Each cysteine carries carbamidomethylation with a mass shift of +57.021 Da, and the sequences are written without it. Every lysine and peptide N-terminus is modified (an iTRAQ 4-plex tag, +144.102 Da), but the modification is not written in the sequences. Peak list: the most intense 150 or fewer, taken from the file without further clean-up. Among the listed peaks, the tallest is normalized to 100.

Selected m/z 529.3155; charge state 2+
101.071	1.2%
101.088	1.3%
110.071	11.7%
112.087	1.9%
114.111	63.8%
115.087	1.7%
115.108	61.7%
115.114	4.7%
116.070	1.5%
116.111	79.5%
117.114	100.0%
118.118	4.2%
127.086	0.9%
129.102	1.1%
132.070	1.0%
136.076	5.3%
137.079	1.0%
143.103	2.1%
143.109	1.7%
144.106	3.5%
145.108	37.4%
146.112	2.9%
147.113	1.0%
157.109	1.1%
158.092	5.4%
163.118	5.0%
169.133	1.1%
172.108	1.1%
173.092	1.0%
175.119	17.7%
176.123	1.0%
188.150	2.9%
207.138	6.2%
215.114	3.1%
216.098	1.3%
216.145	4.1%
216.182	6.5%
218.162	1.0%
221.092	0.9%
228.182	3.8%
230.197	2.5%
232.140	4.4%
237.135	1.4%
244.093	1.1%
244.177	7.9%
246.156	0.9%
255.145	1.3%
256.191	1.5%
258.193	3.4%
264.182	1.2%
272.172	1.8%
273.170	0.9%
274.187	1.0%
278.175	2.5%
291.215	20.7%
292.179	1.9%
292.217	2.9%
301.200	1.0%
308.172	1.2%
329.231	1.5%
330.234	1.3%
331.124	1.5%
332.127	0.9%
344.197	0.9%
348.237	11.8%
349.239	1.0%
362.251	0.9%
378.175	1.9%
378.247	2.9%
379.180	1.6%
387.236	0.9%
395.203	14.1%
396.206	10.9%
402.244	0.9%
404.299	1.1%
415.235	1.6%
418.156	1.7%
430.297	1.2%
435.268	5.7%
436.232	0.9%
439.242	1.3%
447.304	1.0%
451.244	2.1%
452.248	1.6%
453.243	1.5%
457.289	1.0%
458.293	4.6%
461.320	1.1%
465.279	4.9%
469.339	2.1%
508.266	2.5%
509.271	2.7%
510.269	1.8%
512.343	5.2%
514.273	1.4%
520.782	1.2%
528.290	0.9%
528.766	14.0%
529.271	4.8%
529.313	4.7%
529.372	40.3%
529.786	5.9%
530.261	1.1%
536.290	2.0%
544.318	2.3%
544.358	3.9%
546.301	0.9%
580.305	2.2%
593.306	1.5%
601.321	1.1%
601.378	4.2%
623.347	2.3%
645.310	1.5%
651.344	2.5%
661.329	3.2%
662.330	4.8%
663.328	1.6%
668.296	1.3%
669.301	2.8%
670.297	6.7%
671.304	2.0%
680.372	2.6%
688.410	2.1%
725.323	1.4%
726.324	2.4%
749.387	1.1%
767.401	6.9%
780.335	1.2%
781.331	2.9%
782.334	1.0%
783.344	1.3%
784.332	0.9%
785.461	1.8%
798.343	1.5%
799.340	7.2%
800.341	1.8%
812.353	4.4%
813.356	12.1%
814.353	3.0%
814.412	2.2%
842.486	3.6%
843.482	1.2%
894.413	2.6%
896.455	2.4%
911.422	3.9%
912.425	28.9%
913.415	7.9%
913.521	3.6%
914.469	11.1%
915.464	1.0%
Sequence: AGPSGPVGK
Estimated confidence: fairly high
Alternative assignments: none close
PTMs: only the fixed ones | Formula: C41[13C]6H80N12[15N]2O13 | Precursor mass error: -0.6 ppm | Share of listed intensity explained: 50% | Backbone bonds with an ion: 8 of 8 | Protein: Collagen alpha-2(I) chain (Col1a2, Q01149) | Location: 1062-1070 | Organism: Mus musculus | Measured neutral mass: 1056.616 Da | Peptide ends: one end was not made by the enzyme | Order taken from the database: none
Ion assignments:
m/z 117.114: tag reporter
m/z 116.111: tag reporter
m/z 114.111: tag reporter
m/z 115.108: tag reporter
m/z 145.108: intact tag
m/z 291.215: y1
m/z 348.237: y2
m/z 529.313: prec++
m/z 115.114: tag reporter
m/z 118.118: tag reporter M+1
m/z 601.378: y5
m/z 216.145: b1
m/z 544.358: y4
m/z 842.486: y8
m/z 146.112: intact tag M+1
m/z 188.150: a1
m/z 292.217: y1 M+1
m/z 688.410: y6
m/z 785.461: y7
m/z 514.273: b5
m/z 439.242: b4-H2O
m/z 843.482: y8 M+1
m/z 349.239: y2 M+1
m/z 274.187: y1-NH3
m/z 447.304: y3
m/z 273.170: b2

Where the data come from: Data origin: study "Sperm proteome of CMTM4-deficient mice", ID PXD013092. Species of origin: Mus musculus. Sample details: material: sperm; itraq mix: Cmtm4 knockout and wild type. Digestion protease: trypsin. Spectra from Q Exactive.